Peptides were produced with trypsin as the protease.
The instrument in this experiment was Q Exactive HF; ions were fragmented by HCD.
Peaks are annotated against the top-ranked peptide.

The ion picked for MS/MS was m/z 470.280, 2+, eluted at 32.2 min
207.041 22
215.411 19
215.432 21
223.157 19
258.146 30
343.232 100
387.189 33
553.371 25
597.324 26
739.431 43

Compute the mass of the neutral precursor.
938.545 Da; that is (m/z − 1.00728) times 2.

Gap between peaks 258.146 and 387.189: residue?
A gap of 129.043 fits glutamate (E), residue mass 129.043.

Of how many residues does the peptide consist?
Peptide length = 8 residues.

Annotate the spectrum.
y3 +PVK 343.232
y5 +PL 553.371
y7 +GE 739.431
b2 +K[+72.0211]G 258.146
b3 +E 387.189
b5 +PL 597.324

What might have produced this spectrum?
  K[+72.0211]GEPLPVK: 90%